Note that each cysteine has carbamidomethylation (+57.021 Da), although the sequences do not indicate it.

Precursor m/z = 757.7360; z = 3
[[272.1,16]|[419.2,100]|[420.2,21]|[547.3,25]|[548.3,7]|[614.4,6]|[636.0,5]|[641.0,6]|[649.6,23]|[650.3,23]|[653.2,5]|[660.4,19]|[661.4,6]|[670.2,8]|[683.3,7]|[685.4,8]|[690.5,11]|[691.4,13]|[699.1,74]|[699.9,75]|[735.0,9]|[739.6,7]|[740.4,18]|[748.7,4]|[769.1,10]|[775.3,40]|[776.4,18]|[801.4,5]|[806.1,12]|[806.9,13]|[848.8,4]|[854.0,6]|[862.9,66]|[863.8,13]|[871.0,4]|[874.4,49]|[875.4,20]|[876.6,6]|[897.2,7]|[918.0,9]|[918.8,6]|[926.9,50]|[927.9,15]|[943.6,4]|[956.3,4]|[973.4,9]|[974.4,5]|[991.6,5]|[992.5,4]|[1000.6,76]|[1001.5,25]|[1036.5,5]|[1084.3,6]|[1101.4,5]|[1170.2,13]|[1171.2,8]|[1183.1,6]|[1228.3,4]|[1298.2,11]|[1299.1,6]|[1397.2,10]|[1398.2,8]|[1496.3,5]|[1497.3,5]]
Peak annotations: 419.2 -> y3 +FPR; 547.3 -> y4 +Q; 660.4 -> y5 +I; 775.3 -> y6 +D; 874.4 -> y7 +V; 973.4 -> y8 +V; 801.4 -> y14^2+; 943.6 -> y17^2+ +GNI; 1036.5 -> y19^2+ +AN; 670.2 -> b7; 614.4 -> b12^2+; 649.6 -> b13^2+ +A; 699.1 -> b14^2+ +V; 806.9 -> b16^2+ +VD; 862.9 -> b17^2+ +I; 926.9 -> b18^2+ +Q; 653.2 -> b7-NH3; 690.5 -> b14-H2O^2+; 854.0 -> b17-H2O^2+; 918.0 -> b18-H2O^2+; 272.1 -> y2 or b3; 1000.6 -> y18^2+ or b19^2+; 420.2 -> y3 13C; 548.3 -> y4 13C; 661.4 -> y5 13C; 776.4 -> y6 13C; 875.4 -> y7 13C; 974.4 -> y8 13C
Call: SIANGNIVQCIGAVVDIQFPR
Certainty: 0.99
Other candidates: none in contention
PTMs: only the fixed ones; Formula: C99H163N29O30S; Matched intensity: 65%; Bonds covered: 10 of 20; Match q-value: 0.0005; From protein: ATP synthase subunit beta (atpD, A0AAW4QE12); Order not fixed by the main ion series: S1-I2, A3-N4, G5-I7, V8-G12, F19-R21

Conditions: Proteolytic enzyme: trypsin. Data were collected on LTQ Orbitrap. Fragments were measured at unit resolution, so match them within 0.5 m/z.